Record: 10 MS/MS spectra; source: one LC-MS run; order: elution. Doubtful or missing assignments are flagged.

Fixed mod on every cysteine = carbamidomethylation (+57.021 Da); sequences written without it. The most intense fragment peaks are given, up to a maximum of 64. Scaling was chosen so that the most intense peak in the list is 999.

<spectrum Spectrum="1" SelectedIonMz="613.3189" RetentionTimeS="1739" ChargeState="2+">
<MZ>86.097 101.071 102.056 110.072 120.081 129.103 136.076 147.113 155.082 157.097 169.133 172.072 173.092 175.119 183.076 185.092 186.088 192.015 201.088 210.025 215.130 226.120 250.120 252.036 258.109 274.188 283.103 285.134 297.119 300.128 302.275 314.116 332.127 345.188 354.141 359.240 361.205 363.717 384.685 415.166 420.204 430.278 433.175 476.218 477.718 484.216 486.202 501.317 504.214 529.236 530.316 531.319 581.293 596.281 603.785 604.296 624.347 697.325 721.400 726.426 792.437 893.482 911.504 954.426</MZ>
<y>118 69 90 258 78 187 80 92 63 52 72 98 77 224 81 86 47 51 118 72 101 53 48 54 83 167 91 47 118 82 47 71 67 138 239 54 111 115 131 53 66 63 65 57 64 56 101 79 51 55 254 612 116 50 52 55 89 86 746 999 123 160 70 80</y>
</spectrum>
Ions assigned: 86.097 is Imm-L/I, 101.071 is Imm-Q, 102.056 is a1, 173.092 is a2, 175.119 is y1, 183.076 is b2-H2O, 201.088 is b2, 297.119 is b3-H2O, 300.128 is int(NGQ), 354.141 is b4-H2O, 359.240 is y3, 363.717 is y7 2+, 430.278 is y4, 501.317 is y5, 726.426 is y7, 911.504 is y9
Putative peptide: EANGQPQAALAR (confidence 99%)
Formula: C50H84N18O18 | Calculated monoisotopic mass: 1224.6211 Da | Bonds covered: 7 of 11

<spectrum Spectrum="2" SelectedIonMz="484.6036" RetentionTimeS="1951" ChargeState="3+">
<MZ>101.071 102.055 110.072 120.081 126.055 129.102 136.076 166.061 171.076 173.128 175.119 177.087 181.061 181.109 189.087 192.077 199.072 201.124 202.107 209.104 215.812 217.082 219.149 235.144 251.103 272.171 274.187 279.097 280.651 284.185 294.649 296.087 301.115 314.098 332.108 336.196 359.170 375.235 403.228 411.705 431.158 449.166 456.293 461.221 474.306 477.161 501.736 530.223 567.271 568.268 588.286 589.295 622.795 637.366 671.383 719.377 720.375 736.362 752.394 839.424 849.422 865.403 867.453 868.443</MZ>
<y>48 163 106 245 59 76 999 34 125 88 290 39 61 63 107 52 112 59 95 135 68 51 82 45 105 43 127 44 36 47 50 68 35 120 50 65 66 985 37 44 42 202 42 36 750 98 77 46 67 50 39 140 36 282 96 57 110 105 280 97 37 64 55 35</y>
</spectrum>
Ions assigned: 101.071 is Imm-Q, 102.055 is Imm-E, 120.081 is b2-H2O 2+, 175.119 is y1, 336.196 is y7 2+, 375.235 is y3, 671.383 is y7
Putative peptide: KQPGQLEPGAASLR (confidence 60%)
Probably mixed in: ESDYVTVR, 2+, precursor 484.74. Ions: 217.082 is b2, 274.187 is y2, 332.108 is b3, 474.306 is y4, 637.366 is y5, 752.394 is y6, 839.424 is y7

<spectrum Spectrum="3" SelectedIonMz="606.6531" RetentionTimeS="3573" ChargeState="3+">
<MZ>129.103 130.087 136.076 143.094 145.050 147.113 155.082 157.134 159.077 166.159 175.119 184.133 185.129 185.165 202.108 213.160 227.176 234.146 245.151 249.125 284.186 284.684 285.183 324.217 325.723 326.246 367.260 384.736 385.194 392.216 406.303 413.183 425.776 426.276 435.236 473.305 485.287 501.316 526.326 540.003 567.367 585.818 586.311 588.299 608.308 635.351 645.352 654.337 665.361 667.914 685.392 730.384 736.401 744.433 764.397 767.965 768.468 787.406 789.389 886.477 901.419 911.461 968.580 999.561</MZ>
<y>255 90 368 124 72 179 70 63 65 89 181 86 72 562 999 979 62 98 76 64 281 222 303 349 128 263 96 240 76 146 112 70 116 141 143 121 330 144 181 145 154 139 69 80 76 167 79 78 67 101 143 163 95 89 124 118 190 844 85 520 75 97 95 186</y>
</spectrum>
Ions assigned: 136.076 is Imm-Y, 175.119 is y1, 435.236 is y3, 635.351 is y5, 645.352 is b7, 744.433 is b8, 764.397 is y6, 911.461 is y7
Putative peptide: KAVSATSVYFESLPYR (confidence 90%)
Formula: C84H128N20O25 | Calculated monoisotopic mass: 1816.9359 Da | Bonds covered: 7 of 15
Probably mixed in: VLIVGGGDGGVLR, 2+, precursor 606.36. Ions: 213.160 is b2, 326.246 is b3, 501.316 is y5, 730.384 is y8, 787.406 is y9, 886.477 is y10, 999.561 is y11

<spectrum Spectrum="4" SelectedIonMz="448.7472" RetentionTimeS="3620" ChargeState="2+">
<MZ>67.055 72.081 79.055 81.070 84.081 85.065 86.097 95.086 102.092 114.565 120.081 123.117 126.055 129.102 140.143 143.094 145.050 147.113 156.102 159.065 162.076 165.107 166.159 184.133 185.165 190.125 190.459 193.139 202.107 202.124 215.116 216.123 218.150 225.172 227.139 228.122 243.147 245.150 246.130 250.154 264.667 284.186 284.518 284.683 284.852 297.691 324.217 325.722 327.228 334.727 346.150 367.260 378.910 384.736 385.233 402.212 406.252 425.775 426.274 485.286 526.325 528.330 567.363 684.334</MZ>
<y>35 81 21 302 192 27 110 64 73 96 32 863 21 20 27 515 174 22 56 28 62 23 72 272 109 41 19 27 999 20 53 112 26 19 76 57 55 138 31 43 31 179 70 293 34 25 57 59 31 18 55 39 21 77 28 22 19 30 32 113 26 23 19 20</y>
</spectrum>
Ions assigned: 72.081 is Imm-V, 84.081 is Imm-K-NH3, 86.097 is Imm-L/I, 120.081 is Imm-F, 129.102 is y1-H2O, 147.113 is y1, 185.165 is a2, 218.150 is y2, 684.334 is y6
Putative peptide: VIDFGFAK (confidence 90%)
Formula: C44H65N9O11 | Calculated monoisotopic mass: 895.4804 Da | Bonds covered: 3 of 7

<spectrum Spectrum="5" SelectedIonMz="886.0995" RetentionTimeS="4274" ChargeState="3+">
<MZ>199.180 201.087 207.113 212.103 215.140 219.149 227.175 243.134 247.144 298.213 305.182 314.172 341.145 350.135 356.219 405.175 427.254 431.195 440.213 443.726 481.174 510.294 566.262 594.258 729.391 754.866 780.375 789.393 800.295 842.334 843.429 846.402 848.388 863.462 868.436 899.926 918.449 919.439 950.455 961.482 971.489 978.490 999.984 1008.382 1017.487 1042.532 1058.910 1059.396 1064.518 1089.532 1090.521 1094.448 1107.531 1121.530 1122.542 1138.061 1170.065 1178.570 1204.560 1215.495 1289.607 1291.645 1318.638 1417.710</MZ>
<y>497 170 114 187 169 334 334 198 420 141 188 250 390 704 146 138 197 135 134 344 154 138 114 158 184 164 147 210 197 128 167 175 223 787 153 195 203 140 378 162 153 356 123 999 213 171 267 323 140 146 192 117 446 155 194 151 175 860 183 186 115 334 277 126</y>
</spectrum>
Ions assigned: 219.149 is a2, 247.144 is b2, 780.375 is y19 3+, 846.402 is y6, 899.926 is y14 2+, 918.449 is y15-CH4SO 2+, 950.455 is y15 2+, 999.984 is y16 2+, 1064.518 is y17 2+, 1089.532 is y18-CH4SO 2+, 1121.530 is y18 2+, 1122.542 is y8, 1138.061 is y19-CH4SO 2+, 1170.065 is y19 2+
Putative peptide: VFAPNEVTGASQFWYLM(ox)HQMRK (confidence 50%); alternatively VFAPNEVTGASQFWYLMHQM(ox)RK (confidence 40%)

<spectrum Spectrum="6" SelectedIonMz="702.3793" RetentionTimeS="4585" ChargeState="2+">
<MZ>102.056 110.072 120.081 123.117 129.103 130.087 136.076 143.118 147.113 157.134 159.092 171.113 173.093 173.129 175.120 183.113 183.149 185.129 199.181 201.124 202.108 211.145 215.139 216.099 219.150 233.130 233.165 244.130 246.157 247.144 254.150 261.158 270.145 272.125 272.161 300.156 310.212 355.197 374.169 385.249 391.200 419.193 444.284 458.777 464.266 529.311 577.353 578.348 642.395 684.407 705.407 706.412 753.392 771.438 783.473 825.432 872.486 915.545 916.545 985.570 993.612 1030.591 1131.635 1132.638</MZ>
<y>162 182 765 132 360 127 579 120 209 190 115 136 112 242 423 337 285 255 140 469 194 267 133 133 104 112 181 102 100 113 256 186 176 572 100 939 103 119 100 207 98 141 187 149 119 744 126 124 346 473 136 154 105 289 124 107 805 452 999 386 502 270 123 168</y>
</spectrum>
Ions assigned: 102.056 is Imm-E, 120.081 is Imm-F, 175.120 is y1, 244.130 is a3, 272.125 is b3, 355.197 is int(LPGS), 391.200 is a4, 419.193 is b4, 529.311 is y5, 642.395 is y6, 771.438 is y7, 872.486 is y8, 985.570 is y9, 1132.638 is y10
Putative peptide: GDVFLTELPGSIR (confidence 99%)
Formula: C63H102N16O20 | Calculated monoisotopic mass: 1402.7456 Da | Bonds covered: 7 of 12
Probably mixed in: LSATNPLQLAFAR, 2+, precursor 701.40. Ions: 201.124 is b2, 246.157 is y2, 272.161 is b3, 464.266 is y4, 705.407 is y6, 915.545 is y8

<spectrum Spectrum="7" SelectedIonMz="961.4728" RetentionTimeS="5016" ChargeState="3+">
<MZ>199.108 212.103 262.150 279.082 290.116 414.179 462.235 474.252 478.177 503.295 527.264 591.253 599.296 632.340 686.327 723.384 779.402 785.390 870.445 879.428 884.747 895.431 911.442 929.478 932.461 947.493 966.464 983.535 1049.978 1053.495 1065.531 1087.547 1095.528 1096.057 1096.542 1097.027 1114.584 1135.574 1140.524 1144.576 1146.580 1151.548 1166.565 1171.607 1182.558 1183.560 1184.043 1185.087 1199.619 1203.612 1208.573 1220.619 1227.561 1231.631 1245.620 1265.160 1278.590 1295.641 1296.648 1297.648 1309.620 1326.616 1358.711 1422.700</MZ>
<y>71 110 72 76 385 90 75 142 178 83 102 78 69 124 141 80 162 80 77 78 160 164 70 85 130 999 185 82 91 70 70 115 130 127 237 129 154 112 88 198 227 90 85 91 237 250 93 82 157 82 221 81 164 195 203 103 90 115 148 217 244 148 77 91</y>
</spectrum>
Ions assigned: 262.150 is y2, 279.082 is int(M(ox)M), 290.116 is b3, 414.179 is b5-CH4SO, 474.252 is y8 2+, 478.177 is b5, 503.295 is y4, 527.264 is b6-CH4SO, 591.253 is b6, 632.340 is y5, 779.402 is y6, 785.390 is y14 2+, 929.478 is y8-H2O, 947.493 is y8, 1087.547 is y20-NH3 2+, 1096.057 is y20 2+, 1144.576 is y11-CH4SO, 1146.580 is y21 2+, 1151.548 is y10, 1208.573 is y11, 1231.631 is y23 2+, 1245.620 is y12-CH4SO, 1295.641 is b13-H2O, 1296.648 is b13-H2O 13C, 1297.648 is b13-H2O 13C2, 1309.620 is y12, 1358.711 is y13-CH4SO, 1422.700 is y13
Putative peptide: AAM(ox)MGITGLVTHNFLTGGM(ox)PAFEQISR (confidence 95%)
Formula: C125H200N34O38S3 | Calculated monoisotopic mass: 2881.3925 Da | Bonds covered: 15 of 26

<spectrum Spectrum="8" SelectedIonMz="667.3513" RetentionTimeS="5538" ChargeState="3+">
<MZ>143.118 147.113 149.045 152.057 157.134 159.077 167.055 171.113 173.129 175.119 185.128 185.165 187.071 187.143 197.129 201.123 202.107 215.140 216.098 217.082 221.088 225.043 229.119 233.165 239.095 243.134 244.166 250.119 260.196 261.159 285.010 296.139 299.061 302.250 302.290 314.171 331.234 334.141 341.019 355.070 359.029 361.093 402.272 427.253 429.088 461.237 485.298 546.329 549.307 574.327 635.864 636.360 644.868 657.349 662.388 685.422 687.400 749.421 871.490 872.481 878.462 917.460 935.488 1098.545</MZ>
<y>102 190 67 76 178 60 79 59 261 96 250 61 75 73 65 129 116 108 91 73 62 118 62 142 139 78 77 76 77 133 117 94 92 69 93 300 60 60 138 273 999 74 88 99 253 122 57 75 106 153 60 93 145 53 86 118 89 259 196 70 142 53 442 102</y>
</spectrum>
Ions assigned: 147.113 is y1, 157.134 is a2, 185.128 is b2, 260.196 is y2, 314.171 is b3, 331.234 is y3, 402.272 is y4, 427.253 is b4, 461.237 is int(AELF), 546.329 is a5, 549.307 is y5, 574.327 is b5, 662.388 is y6, 685.422 is y7-CH4SO, 687.400 is b6, 749.421 is y7, 871.490 is y9-CH4SO, 878.462 is y8, 917.460 is y9-H2O, 935.488 is y9, 1098.545 is y10
Putative peptide: IAELFLTNYGESLM(ox)AALK (confidence 99%)
Formula: C91H146N20O28S | Calculated monoisotopic mass: 1999.0336 Da | Bonds covered: 15 of 17

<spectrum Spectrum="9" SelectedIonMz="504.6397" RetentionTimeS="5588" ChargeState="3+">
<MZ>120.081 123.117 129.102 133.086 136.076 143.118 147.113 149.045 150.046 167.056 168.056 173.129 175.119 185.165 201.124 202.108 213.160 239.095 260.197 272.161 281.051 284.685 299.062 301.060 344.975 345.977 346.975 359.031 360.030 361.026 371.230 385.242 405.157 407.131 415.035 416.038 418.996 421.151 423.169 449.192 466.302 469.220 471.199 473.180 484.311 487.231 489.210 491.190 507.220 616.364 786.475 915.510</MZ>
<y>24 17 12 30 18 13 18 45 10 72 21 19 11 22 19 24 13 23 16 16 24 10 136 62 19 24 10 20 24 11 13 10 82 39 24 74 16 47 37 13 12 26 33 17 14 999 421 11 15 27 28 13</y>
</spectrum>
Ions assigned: 129.102 is y1-H2O, 147.113 is y1, 185.165 is a2, 213.160 is b2, 260.197 is y2, 466.302 is b5-H2O, 484.311 is b5, 616.364 is y5, 786.475 is y7, 915.510 is y8
Putative peptide: IVTVALEGLENILK (confidence 90%)
Formula: C69H122N16O21 | Calculated monoisotopic mass: 1510.8970 Da | Bonds covered: 7 of 13

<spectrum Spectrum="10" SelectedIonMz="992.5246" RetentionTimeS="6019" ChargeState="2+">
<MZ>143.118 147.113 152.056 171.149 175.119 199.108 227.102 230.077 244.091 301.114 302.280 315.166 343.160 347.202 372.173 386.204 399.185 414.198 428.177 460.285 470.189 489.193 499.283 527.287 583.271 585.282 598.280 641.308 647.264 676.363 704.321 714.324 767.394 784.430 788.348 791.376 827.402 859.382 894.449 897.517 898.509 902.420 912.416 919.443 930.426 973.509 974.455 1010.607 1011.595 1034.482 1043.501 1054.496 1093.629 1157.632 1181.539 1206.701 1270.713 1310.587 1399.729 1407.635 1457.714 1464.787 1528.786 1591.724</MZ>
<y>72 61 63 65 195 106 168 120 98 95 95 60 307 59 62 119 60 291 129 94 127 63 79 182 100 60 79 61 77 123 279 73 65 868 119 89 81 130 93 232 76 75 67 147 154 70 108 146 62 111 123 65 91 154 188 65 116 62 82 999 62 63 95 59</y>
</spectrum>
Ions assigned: 175.119 is y1, 230.077 is b2, 315.166 is a3, 343.160 is b3, 372.173 is int(LEE), 414.198 is int(ENAV), 585.282 is b5, 714.324 is b6, 767.394 is y7-NH3, 784.430 is y7, 827.402 is b7, 897.517 is y8, 974.455 is b8, 1010.607 is y9, 1093.629 is y10-CH4SO, 1157.632 is y10, 1270.713 is y11, 1528.786 is y13
Putative peptide: NDLLEELM(ox)LLPENAVVR (confidence 99%)
Formula: C86H146N22O29S | Calculated monoisotopic mass: 1983.0347 Da | Bonds covered: 10 of 16

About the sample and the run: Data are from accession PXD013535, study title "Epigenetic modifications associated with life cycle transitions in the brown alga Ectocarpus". The sample was obtained from Ectocarpus siliculosus. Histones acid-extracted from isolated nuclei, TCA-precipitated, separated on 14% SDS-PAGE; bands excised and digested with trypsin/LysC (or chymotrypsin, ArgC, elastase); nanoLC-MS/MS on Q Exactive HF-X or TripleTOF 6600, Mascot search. The sample: strain: Ec32; material: histones from isolated nuclei; extract: acid-extracted histones, SDS-PAGE gel band, protease digest. Cleaved with trypsin. Data were collected with HCD fragmentation on Q Exactive HF-X.